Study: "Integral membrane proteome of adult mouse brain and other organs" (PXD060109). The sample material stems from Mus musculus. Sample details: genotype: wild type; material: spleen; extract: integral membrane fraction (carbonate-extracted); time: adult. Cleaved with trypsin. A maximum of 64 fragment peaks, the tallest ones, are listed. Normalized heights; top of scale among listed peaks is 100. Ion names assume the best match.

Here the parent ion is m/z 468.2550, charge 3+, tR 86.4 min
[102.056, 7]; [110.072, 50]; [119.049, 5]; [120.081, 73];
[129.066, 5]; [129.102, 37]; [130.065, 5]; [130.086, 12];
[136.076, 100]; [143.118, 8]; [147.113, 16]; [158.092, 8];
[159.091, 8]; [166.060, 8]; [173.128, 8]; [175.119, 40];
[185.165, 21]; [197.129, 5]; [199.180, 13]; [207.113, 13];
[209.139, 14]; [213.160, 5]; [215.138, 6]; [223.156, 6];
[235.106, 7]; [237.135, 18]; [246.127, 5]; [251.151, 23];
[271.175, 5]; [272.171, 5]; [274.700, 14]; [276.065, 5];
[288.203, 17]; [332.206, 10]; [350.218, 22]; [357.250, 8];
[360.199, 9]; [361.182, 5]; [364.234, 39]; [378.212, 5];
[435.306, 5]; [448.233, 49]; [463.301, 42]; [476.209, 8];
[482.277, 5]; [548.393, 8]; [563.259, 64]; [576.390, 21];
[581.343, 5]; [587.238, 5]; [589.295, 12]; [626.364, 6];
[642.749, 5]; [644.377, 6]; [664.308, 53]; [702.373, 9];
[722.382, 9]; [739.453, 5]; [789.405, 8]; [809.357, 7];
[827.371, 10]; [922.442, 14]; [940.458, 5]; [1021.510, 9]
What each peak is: 175.119 y1, 288.203 y2, 448.233 y3, 563.259 y4, 664.308 y5, 827.371 y6, 940.458 y7, 364.234 b3, 463.301 b4, 576.390 b5, 739.453 b6, 158.092 y1-NH3, 271.175 y2-NH3, 809.357 y6-H2O, 922.442 y7-H2O, 1021.510 y8-H2O, 199.180 a2, 435.306 a4, 548.393 a5, 185.165 int(VL-CO), 209.139 int(HV-CO), 213.160 int(VL), 223.156 int(LH-CO), 237.135 int(HV), 251.151 int(LH), 276.065 int(DC[Carbamidomethyl]), 350.218 int(LHV), 110.072 imm. H, 136.076 imm. Y
Peptide call: ILHVLYTDC[Carbamidomethyl]IR - 99%
Matched intensity: 65% | Bonds covered: 8 of 10 | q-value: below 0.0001 | From protein: SID1 transmembrane family member 2 (Sidt2, Q8CIF6) | Location: 668-678 | Measured neutral mass: 1401.743 Da | Residues the ladder does not order: I1-H3
Likely co-fragmented peptide: FSILDADR, charge 2, m/z 468.74; its peaks: 235.106 b2, 361.182 y3, 476.209 y4, 589.295 y5, 702.373 y6, 789.405 y7